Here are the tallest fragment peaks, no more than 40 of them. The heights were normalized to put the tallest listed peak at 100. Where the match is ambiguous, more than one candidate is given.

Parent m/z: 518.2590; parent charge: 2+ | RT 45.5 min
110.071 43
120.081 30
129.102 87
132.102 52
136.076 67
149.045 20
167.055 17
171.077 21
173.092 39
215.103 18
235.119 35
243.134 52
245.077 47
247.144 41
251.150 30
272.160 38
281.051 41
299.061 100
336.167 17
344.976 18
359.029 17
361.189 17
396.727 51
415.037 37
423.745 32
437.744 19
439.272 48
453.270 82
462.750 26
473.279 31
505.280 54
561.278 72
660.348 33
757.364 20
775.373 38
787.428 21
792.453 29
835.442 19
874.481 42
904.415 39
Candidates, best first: {"HPTPQVDEL": "near certain, 99%"}
Precursor mass error: +0.2 ppm | Intensity explained: 26% | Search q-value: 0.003 | Protein match: BTB/POZ domain-containing protein 10 (BTBD10, Q9BSF8) | Species: Homo sapiens | Order taken from the database: H1-P2, P4-Q5
Interpreted peaks: 110.071 [imm(H)], 132.102 [y1+], 235.119 [b2+], 243.134 [y2-H2O+], 336.167 [b3+], 561.278 [b5+], 660.348 [b6+], 757.364 [b7-H2O+], 775.373 [b7+], 904.415 [b8+]

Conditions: Material from Homo sapiens was analysed. Conditions of this sample: extract: HLA-I bound peptides (immunoprecipitation). The peptides were analyzed without enzymatic digestion. For these measurements the instrument was Orbitrap Fusion Lumos and fragmentation was done by HCD.